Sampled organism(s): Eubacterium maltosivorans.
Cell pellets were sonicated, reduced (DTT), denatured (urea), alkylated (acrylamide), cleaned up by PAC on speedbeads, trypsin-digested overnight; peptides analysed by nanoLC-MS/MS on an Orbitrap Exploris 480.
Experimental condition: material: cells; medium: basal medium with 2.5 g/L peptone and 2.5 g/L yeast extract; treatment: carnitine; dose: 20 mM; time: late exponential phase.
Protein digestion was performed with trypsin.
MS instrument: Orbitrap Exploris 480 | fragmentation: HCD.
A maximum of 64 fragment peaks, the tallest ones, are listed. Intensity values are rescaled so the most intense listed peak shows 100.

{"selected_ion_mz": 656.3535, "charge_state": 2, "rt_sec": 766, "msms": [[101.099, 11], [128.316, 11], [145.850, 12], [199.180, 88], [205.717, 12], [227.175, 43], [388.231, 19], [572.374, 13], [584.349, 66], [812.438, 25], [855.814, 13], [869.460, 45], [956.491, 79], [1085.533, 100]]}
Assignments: 388.231 [y4], 584.349 [y6 +PV], 812.438 [y9 +GGN], 869.460 [y10 +G], 956.491 [y11 +S], 1085.533 [y12 +E], 227.175 [b2 +LI], 199.180 [a2]
Putative peptide: LIESGGGNPVAAAR (90%)
Modified residues: none
Formula: C55H94N18O19
Calculated mass: 1310.6943 Da
Precursor error: -1.4 ppm
Protein's organism: Eubacterium maltosivorans
Stretches of unproven order: G6-N8, P9-V10, A11-R14